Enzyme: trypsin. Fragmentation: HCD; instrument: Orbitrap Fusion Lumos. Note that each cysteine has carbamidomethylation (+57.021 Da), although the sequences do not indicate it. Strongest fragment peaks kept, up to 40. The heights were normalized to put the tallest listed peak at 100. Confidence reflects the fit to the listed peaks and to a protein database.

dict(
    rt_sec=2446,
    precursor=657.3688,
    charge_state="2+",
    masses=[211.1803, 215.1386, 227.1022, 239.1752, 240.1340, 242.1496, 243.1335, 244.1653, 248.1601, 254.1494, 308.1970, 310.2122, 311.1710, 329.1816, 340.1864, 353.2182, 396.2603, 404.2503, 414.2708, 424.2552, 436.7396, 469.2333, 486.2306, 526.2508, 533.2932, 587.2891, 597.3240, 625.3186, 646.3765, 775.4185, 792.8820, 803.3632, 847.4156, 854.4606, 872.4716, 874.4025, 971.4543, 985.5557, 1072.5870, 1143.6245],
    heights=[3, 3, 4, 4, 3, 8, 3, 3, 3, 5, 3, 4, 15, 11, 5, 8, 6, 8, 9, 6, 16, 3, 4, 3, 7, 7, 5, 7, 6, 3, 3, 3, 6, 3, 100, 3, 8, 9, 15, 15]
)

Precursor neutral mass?
The value is 1312.723 Da, the product of (m/z − 1.00728) and 2.

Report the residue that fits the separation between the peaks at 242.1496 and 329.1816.
The difference is 87.0320, which corresponds to serine (S), residue mass 87.0320.

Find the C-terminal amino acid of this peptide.
The residue is lysine (K).

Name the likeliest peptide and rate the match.
GIASLPEIEGVTK
Reliability: 0.99

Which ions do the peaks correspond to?
215.14 EI-CO internal | 227.10 PE internal | 242.15 b_3 | 243.13 EI internal | 248.16 y_2 | 311.17 b_4-H2O | 329.18 b_4 | 340.19 LPE internal | 404.25 y_4 | 424.26 b_5-H2O | 436.74 y_8++ | 526.25 PEIEG internal | 533.29 y_5 | 625.32 PEIEGV internal | 646.38 y_6 | 775.42 y_7 | 854.46 y_8-H2O | 872.47 y_8 | 985.56 y_9 | 1072.59 y_10 | 1143.62 y_11

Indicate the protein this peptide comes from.
ABC transporter domain-containing protein (CTHT_0043490, G0S8U8, Chaetomium thermophilum), residues 705 to 717.

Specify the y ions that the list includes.
y2, y4, y5, y6, y7, y8, y9, y10 and y11.

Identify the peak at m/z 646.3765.
m/z 646.3765: y_6, the last 6 residues (IEGVTK), charge 1+.

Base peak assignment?
Ion: y_8. m/z: 872.4716. Corresponds to the last 8 residues (PEIEGVTK), charge 1+.